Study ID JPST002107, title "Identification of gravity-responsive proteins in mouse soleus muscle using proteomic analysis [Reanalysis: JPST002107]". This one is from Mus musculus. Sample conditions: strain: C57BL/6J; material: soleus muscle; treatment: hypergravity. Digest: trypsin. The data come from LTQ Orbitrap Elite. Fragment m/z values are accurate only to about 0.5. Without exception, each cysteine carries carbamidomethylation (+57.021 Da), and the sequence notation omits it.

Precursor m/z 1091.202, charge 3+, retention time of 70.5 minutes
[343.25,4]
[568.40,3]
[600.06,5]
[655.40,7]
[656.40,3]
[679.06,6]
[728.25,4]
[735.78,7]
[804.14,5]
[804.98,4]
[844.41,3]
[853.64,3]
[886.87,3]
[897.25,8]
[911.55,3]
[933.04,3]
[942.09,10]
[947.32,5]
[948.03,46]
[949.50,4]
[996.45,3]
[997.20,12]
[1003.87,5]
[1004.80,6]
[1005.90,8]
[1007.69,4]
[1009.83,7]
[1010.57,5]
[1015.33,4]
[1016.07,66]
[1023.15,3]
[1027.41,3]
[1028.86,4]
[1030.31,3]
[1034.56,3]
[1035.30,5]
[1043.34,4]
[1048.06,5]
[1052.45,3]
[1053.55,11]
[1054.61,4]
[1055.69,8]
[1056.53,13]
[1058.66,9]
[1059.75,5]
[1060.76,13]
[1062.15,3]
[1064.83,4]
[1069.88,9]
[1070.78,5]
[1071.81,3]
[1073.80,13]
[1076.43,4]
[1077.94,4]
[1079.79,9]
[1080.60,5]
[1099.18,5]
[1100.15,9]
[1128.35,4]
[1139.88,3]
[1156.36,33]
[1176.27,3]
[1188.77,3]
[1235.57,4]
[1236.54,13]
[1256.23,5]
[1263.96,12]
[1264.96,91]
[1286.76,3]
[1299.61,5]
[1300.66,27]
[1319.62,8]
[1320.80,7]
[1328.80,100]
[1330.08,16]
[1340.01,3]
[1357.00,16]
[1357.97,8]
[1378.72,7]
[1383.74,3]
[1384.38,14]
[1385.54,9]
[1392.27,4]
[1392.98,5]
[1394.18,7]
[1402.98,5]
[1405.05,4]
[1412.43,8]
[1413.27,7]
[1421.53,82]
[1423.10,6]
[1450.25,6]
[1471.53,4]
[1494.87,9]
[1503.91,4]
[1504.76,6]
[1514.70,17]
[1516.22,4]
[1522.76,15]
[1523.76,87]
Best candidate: none found